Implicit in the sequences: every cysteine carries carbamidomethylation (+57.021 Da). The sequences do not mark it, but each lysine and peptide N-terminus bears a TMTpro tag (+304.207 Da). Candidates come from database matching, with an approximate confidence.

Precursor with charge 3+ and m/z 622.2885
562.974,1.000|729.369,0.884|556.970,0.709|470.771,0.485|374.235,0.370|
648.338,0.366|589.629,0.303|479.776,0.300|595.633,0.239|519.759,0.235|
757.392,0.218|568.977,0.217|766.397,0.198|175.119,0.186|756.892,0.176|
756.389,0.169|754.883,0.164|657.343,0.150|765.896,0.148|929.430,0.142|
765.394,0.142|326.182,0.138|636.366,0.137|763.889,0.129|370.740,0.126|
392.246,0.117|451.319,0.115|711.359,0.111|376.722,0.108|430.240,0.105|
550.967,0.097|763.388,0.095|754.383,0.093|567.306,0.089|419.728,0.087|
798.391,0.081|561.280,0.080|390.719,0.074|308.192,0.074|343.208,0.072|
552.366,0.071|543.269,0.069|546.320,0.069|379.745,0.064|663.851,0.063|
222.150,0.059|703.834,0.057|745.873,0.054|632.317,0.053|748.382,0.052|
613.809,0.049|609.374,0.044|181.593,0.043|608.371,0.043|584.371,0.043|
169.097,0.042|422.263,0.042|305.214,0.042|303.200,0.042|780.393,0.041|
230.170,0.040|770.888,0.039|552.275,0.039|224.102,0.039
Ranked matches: {"S[Phospho]PIRMS[Phospho]PAMSPAR": "very strong"}
Calculated monoisotopic mass: 1863.8462 Da
Precursor error: -1.4 ppm
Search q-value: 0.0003
Source protein: Titin (Ttn, A2ASS6)
Protein positions: 1415-1427
Neutral mass: 1863.844 Da
Fragment ions:
562.974,1.000 "unknown"|729.369,0.884 "y7"|556.970,0.709 "unknown"|470.771,0.485 "unknown"|374.235,0.370 "unknown"|
648.338,0.366 "y12-H3PO4^2+"|589.629,0.303 "p-H3PO4^3+"|479.776,0.300 "unknown"|595.633,0.239 "unknown"|519.759,0.235 "b6-H3PO4^2+"|
757.392,0.218 "unknown"|568.977,0.217 "unknown"|766.397,0.198 "unknown"|175.119,0.186 "y1"|756.892,0.176 "unknown"|
756.389,0.169 "unknown"|754.883,0.164 "unknown"|657.343,0.150 "unknown"|765.896,0.148 "unknown"|929.430,0.142 "y9-H3PO4"|
765.394,0.142 "unknown"|326.182,0.138 "y3-NH3"|636.366,0.137 "unknown"|763.889,0.129 "unknown"|370.740,0.126 "b4-H3PO4^2+"|
392.246,0.117 "unknown"|451.319,0.115 "unknown"|711.359,0.111 "y7-H2O"|376.722,0.108 "unknown"|430.240,0.105 "y4"|
550.967,0.097 "unknown"|763.388,0.095 "unknown"|754.383,0.093 "unknown"|567.306,0.089 "unknown"|419.728,0.087 "b4^2+"|
798.391,0.081 "y8-H3PO4"|561.280,0.080 "y5"|390.719,0.074 "unknown"|308.192,0.074 "unknown"|343.208,0.072 "y3"|
552.366,0.071 "unknown"|543.269,0.069 "y5-H2O"|546.320,0.069 "unknown"|379.745,0.064 "unknown"|663.851,0.063 "unknown"|
222.150,0.059 "unknown"|703.834,0.057 "unknown"|745.873,0.054 "unknown"|632.317,0.053 "y6"|748.382,0.052 "unknown"|
613.809,0.049 "unknown"|609.374,0.044 "unknown"|181.593,0.043 "unknown"|608.371,0.043 "unknown"|584.371,0.043 "b3-H3PO4"|
169.097,0.042 "unknown"|422.263,0.042 "unknown"|305.214,0.042 "intact tag"|303.200,0.042 "unknown"|780.393,0.041 "unknown"|
230.170,0.040 "unknown"|770.888,0.039 "unknown"|552.275,0.039 "unknown"|224.102,0.039 "unknown"

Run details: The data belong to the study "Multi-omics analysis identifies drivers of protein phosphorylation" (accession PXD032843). Origin (species): Mus musculus. Recorded for this sample: strain: Collaborative Cross strains (mixed in multiplex); material: heart; treatment: fasted 6 hours; extract: Fe-NTA phosphopeptide enrichment; multiplexed samples: male and female mice of 58 Collaborative Cross strains plus pooled reference. The digestion used trypsin. Fragmentation was done with HCD.